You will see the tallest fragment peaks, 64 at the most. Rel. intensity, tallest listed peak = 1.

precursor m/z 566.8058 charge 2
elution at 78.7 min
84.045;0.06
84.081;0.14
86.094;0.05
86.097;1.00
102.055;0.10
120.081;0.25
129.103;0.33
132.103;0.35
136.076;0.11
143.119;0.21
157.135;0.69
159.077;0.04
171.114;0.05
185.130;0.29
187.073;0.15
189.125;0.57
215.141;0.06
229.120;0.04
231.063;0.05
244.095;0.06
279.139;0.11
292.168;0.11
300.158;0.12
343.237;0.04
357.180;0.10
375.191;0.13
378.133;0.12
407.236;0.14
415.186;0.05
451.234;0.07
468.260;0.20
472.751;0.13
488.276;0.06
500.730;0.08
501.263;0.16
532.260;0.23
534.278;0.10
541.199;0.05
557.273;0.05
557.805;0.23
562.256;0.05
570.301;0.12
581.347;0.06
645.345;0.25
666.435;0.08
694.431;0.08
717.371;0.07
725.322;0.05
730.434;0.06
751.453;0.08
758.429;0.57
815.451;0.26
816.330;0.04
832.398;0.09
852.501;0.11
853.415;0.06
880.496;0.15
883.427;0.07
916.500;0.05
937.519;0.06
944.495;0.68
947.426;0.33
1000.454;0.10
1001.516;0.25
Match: RLM(+15.99)DLLGEGL
P(correct): 99%
Mods: oxidation on M3; Calculated mass: 1131.5958 Da; Error: +1.1 ppm; Cleavages seen: 6 of 9; Organism: Homo sapiens; Observed mass: 1131.597 Da; Order not fixed by the main ion series: R1-D4
Interpreted peaks: {"immonium E-H2O": 84.045, "immonium L/I": 86.097, "immonium E": 102.055, "y1": 132.103, "internal-GE-CO": 159.077, "y2-H2O": 171.114, "internal-GE": 187.073, "y2": 189.125, "internal-DL": 229.120, "internal-GEG": 244.095, "y3-H2O": 300.158, "y4-H2O": 357.180, "y4": 375.191, "b4-CH4SO": 468.260, "b8 2+": 472.751, "y5": 488.276, "b9 2+": 501.263, "b4": 532.260, "prec-H2O 2+": 557.805, "b5-CH4SO": 581.347, "b5": 645.345, "b6-CH4SO": 694.431, "a6": 730.434, "b7-CH4SO": 751.453, "b6": 758.429, "b7": 815.451, "b8-CH4SO": 880.496, "a8": 916.500, "b9-CH4SO": 937.519, "b8": 944.495, "b9": 1001.516}
Probable second peptide in the scan: ALDDFYKM(+15.99)L (2+, m/z 566.27): b2 185.130, y2 279.139, y3 407.236, b4 415.186, b5 562.256, y4 570.301, y5 717.371, b6 725.322, y6 832.398, b7 853.415, y7 947.426, b8 1000.454

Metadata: The sample analysed here came from Homo sapiens. The study characterises the HLA class I immunopeptidome of an Ewing sarcoma cell line expressing HLA-A*02:01 to find presented epitopes of the tumour-associated antigen LOXHD1. Cells were analysed before and after interferon gamma exposure, and the eluted peptides were fractionated into pools before LC-MS. Conditions of this sample: run type: fraction series; strain: SK-N-MC expressing HLA-A*02:01; material: cells; health: Ewing sarcoma; treatment: interferon gamma; dose: 100 IU/mL; time: 24 h; extract: HLA class I peptides (bb7.2 immunoprecipitation); fraction: 3. The analysis was done without digesting the sample with a protease. How were the spectra acquired? On Orbitrap Fusion, using HCD.